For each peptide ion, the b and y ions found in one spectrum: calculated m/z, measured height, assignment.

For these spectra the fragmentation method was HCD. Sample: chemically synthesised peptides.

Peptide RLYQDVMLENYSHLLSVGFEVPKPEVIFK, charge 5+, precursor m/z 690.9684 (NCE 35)
147.113 15 y1
204.136 1 y3²⁺
270.192 9 b2
281.161 6 b4²⁺
294.181 20 y2
338.674 8 b5²⁺
388.208 2 b6²⁺
407.265 4 y3
430.766 1 y7²⁺
433.256 17 b3
453.729 1 b7²⁺
479.292 12 y8²⁺
506.334 3 y4
528.826 5 y9²⁺
561.314 13 b4
593.348 1 y10²⁺
647.040 1 y17³⁺
666.882 2 y11²⁺
676.341 100 b5
695.392 4 y12²⁺
730.405 2 y19³⁺
732.429 25 y6
744.927 2 y13²⁺
768.419 5 y20³⁺
775.410 34 b6
788.443 5 y14²⁺
844.985 4 y15²⁺
849.128 5 y22³⁺
860.524 3 y7
892.808 3 y23³⁺
901.527 3 y16²⁺
906.450 20 b7
957.577 29 y8
970.056 2 y17²⁺
1013.572 3 y18²⁺
1019.534 3 b8
1056.645 4 y9
1185.688 2 y10
1389.778 3 y12

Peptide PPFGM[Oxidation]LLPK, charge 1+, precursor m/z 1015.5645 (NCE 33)
195.113 3 b2
244.166 20 y2
342.181 15 b3
357.250 4 y3
399.203 16 b4
470.334 4 y4
546.238 20 b5
659.322 54 b6
674.391 5 y6
772.406 100 b7
918.512 8 y8

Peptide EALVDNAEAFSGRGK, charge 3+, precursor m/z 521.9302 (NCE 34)
147.113 3 y1
201.087 37 b2
204.134 4 y2
252.648 2 y5²⁺
314.171 7 b3
326.182 6 y6²⁺
360.235 2 y3
361.701 7 y7²⁺
413.239 1 b4
426.222 7 y8²⁺
461.741 18 y9²⁺
504.289 58 y5
518.762 33 y10²⁺
528.266 1 b5
576.276 100 y11²⁺
625.810 59 y12²⁺
642.309 2 b6
651.357 73 y6
682.352 12 y13²⁺
713.346 3 b7
717.870 2 y14²⁺
722.394 92 y7
851.437 54 y8
922.474 21 y9
1036.517 7 y10
1151.544 13 y11
1250.612 1 y12

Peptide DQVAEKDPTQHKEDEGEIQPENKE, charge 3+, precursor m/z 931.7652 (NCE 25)
244.093 51 b2
276.155 13 y2
343.161 26 b3
390.198 16 y3
414.198 15 b4
543.241 10 b5
616.294 84 y5
625.294 8 b11²⁺
689.341 35 b12²⁺
744.352 8 y6
753.863 14 b13²⁺
772.857 6 y13²⁺
786.363 71 b7
811.376 25 b14²⁺
841.387 14 y14²⁺
857.436 8 y7
875.898 16 b15²⁺
883.416 12 b8
904.408 6 b16²⁺
968.930 27 b17²⁺
1004.466 100 y17²⁺
1025.472 27 b18²⁺
1043.500 10 y9
1061.980 26 y18²⁺
1089.501 86 b19²⁺
1126.027 11 y19²⁺
1172.543 5 y10
1190.549 14 y20²⁺
1202.549 17 b21²⁺
1226.067 25 y21²⁺
1259.570 9 b22²⁺
1275.601 10 y22²⁺
1416.613 7 y12

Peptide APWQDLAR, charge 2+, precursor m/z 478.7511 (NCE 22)
169.097 13 b2
175.119 3 y1
246.156 2 y2
301.666 1 y5²⁺
355.176 5 b3
359.240 4 y3
394.706 26 y6²⁺
443.233 100 y7²⁺
474.267 12 y4
483.235 3 b4
598.262 2 b5
602.326 16 y5
711.346 1 b6
782.383 1 b7
788.405 26 y6
885.458 1 y7

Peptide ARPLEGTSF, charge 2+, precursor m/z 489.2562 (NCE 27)
166.086 100 y1
228.146 23 b2
253.118 91 y2
284.166 1 b5²⁺
312.677 4 b6²⁺
363.201 9 b7²⁺
406.717 7 b8²⁺
411.187 3 y4
438.282 14 b4
540.230 3 y5
567.325 37 b5
624.346 30 b6
725.394 100 b7
750.367 20 y7
812.426 91 b8

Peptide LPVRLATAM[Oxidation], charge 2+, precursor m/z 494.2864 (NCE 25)
166.053 82 y1
211.144 8 b2
237.090 31 y2
310.213 2 b3
325.721 1 b6²⁺
338.138 17 y3
376.245 2 b7²⁺
389.218 1 y7²⁺
409.175 3 y4
411.763 4 b8²⁺
437.744 100 y8²⁺
466.314 5 b4
522.259 2 y5
579.398 6 b5
650.435 29 b6
678.360 8 y6
751.482 28 b7
777.429 20 y7
822.520 60 b8
874.482 27 y8

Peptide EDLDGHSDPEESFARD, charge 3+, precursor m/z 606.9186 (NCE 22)
134.045 22 y1
245.077 16 b2
290.146 8 y2
298.145 10 y5²⁺
361.183 31 y3
362.667 13 y6²⁺
475.714 39 y8²⁺
508.251 37 y4
548.215 8 b10²⁺
595.283 100 y5
612.736 11 b11²⁺
724.326 53 y6
731.297 22 y13²⁺
787.840 19 y14²⁺
869.327 17 b8